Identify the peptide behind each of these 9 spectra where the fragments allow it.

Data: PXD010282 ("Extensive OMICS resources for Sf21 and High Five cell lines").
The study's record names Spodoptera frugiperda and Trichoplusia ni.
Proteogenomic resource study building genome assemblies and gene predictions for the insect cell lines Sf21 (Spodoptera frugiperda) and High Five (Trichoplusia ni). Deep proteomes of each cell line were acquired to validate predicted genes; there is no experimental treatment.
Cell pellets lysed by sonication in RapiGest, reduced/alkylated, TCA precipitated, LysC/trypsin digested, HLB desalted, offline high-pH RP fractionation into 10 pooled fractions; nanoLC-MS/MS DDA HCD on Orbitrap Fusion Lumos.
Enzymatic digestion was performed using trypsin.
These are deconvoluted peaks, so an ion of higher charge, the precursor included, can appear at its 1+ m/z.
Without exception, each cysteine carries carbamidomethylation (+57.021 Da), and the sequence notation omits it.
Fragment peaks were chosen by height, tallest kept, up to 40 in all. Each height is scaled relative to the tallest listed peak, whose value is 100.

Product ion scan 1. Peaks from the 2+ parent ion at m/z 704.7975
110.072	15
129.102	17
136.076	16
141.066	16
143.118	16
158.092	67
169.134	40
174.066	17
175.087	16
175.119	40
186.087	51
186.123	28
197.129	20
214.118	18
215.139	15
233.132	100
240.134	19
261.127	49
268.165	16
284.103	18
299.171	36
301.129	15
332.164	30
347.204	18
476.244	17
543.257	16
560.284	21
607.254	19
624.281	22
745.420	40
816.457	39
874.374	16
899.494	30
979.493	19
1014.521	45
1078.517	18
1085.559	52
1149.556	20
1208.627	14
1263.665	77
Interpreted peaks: no assignments
Interpretation: no reliable match
Precursor neutral mass: 1407.580 Da

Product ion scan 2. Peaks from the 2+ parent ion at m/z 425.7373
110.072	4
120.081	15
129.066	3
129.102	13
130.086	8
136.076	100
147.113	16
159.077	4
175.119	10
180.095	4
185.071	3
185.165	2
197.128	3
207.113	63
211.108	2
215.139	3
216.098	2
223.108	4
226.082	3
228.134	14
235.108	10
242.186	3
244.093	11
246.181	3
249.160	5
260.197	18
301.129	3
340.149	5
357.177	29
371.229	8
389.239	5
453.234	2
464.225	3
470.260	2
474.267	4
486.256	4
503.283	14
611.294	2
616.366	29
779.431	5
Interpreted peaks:
129.102,y1-H2O
130.086,y1-NH3
136.076,immonium Y
147.113,y1
207.113,a2
216.098,NE-CO internal
226.082,NE-H2O internal
228.134,LN internal
235.108,b2
242.186,y2-H2O
244.093,NE internal
260.197,y2
357.177,LNE internal
371.229,y3-H2O
389.239,y3
470.260,LNEL internal
486.256,y4-NH3
503.283,y4
616.366,y5
779.431,y6
Interpretation: AYLNELK
Certainty: fairly confident, 95%
Mods: none
Explained intensity: 81%
Bond coverage: 6 of 6
Source protein: Thioredoxin domain-containing protein 17 (LOC118266698, A0A9R0D0G1)
Organism: Spodoptera frugiperda
Precursor neutral mass: 849.460 Da
Order not fixed by the main ion series: none

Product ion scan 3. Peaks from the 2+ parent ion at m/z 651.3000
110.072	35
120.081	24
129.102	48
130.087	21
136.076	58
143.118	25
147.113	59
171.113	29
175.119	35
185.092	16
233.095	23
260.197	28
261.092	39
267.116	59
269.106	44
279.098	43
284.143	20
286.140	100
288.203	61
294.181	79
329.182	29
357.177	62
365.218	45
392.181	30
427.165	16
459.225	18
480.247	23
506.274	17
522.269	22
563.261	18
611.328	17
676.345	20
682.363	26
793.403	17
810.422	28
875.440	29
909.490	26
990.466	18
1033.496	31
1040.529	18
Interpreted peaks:
110.072,immonium H
136.076,immonium Y
175.119,y1
269.106,b2
522.269,y4
1033.496,y9
Interpretation: MHPDIADYPSR
Certainty: tentative, 45%
Precursor neutral mass: 1300.585 Da

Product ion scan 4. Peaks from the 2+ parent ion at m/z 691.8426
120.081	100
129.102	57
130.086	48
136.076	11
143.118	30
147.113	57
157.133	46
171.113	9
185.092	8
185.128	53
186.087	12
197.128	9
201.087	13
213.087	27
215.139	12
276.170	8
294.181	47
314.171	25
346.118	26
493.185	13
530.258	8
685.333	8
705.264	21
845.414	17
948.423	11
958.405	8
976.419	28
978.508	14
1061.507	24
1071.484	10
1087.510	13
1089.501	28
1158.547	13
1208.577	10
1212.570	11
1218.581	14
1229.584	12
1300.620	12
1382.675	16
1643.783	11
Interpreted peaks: no assignments
Interpretation: no confident match
Precursor neutral mass: 1381.671 Da

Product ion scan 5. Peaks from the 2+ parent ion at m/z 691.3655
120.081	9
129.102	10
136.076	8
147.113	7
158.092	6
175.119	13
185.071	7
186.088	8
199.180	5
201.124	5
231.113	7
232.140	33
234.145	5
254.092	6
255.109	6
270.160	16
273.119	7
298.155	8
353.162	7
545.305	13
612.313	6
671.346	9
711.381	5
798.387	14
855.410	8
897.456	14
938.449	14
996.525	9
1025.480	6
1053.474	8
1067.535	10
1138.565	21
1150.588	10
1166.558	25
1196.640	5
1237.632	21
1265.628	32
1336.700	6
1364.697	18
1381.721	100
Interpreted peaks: no assignments
Interpretation: no peptide assigned
Precursor neutral mass: 1380.716 Da

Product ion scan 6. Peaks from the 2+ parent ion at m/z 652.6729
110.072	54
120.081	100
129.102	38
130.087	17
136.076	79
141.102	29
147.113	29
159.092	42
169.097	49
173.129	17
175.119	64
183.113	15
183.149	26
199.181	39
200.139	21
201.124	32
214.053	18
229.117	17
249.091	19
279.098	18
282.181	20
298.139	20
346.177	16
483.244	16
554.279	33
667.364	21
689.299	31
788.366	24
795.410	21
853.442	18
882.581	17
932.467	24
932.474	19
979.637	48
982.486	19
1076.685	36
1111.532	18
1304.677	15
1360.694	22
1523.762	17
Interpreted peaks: no assignments
Interpretation: no peptide assigned
Precursor neutral mass: 1303.331 Da

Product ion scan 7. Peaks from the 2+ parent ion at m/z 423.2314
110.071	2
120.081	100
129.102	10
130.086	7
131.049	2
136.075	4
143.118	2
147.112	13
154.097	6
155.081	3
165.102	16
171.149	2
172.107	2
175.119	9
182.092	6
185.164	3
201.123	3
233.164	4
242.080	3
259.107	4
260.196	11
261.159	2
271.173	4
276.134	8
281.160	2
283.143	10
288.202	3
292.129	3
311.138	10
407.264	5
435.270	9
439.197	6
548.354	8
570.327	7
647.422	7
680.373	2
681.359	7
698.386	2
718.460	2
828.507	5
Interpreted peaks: no assignments
Interpretation: no reliable match
Precursor neutral mass: 844.448 Da

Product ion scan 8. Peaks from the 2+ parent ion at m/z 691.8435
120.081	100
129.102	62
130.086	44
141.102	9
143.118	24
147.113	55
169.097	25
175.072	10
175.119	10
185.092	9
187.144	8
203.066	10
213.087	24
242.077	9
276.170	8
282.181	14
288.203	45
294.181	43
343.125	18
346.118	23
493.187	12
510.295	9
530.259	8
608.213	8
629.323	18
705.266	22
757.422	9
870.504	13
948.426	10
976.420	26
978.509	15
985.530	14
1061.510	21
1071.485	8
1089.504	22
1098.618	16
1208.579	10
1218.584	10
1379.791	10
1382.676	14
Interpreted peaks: no assignments
Interpretation: no reliable match
Precursor neutral mass: 1381.672 Da

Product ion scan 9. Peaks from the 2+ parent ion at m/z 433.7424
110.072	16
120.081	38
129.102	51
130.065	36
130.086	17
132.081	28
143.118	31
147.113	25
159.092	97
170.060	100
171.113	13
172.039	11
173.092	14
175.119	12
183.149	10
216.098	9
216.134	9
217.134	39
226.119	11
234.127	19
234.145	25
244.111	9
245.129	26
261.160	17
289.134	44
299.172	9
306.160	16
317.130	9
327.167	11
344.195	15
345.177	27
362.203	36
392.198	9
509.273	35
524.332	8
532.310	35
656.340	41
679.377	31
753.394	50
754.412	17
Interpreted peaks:
120.081,immonium F
129.102,y1-H2O
130.086,y1-NH3
147.113,y1
183.149,a2
344.195,y3-H2O
345.177,y3-NH3
362.203,y3
392.198,PFF internal
509.273,y4
656.340,y5
753.394,y6
Interpretation: IPFFTNK
Certainty: confident, 98%
Mods: none
Explained intensity: 34%
Bond coverage: 5 of 6
Precursor neutral mass: 865.470 Da
Order not fixed by the main ion series: T5-N6